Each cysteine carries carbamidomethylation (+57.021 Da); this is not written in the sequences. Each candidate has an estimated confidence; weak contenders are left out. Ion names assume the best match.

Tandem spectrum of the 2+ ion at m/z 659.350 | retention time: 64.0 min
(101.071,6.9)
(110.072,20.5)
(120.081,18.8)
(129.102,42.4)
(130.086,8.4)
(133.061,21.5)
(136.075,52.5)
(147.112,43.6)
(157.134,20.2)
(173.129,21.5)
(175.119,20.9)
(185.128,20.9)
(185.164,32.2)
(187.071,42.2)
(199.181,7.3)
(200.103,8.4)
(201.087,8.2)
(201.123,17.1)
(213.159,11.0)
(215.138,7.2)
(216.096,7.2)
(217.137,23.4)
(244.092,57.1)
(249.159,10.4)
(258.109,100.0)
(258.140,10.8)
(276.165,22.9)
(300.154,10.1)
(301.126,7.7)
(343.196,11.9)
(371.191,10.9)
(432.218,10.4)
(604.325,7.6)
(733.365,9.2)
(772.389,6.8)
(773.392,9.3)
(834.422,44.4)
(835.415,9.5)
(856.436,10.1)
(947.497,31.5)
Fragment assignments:
258.109	b3
834.422	y7
147.112	y1
129.102	y1-H2O
187.071	b2
947.497	y8
343.196	a4
371.191	b4
300.154	internal DAL
733.365	y6
130.086	y1-NH3
604.325	y5
101.071	imm. Q
Sequence: ADALLTESEQIK (0.99)
Mods: none
Monoisotopic mass: 1316.6824 Da
Matched intensity: 44%
Backbone bonds with an ion: 7 of 11
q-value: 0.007

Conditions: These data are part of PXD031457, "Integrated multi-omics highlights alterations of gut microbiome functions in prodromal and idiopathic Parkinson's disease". Conditions of this sample: organism: human gut metagenome; material: feces. Proteolysis was carried out with trypsin. The data come from Q Exactive HF.